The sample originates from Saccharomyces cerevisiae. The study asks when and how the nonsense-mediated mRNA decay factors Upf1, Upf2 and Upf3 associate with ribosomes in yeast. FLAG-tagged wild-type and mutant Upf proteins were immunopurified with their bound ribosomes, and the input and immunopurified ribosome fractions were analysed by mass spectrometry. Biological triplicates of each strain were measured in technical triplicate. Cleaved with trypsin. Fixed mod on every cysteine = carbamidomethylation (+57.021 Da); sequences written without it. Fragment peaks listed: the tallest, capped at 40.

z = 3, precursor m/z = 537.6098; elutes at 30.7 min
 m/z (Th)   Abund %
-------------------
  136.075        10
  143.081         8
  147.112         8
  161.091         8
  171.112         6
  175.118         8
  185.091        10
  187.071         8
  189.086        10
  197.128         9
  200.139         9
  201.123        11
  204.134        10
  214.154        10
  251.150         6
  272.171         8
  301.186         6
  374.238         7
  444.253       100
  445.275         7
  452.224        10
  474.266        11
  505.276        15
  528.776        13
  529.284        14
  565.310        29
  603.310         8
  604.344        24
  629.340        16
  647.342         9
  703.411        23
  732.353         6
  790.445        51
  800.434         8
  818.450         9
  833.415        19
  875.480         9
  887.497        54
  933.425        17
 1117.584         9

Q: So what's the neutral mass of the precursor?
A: Mass (neutral) 1609.808 Da, computed as (m/z − 1.00728) × 3.

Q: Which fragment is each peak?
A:
ion	m/z
y1	175.118
y4	474.266
y5	603.310
y6	732.353
y8	933.425
b2	251.150
b4	452.224
b5	565.310

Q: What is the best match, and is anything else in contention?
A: HLSNILSNEEGIER, almost certain

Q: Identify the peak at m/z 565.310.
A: The signal at m/z 565.310 is annotated b5: the first 5 residues (HLSNI), charge 1+.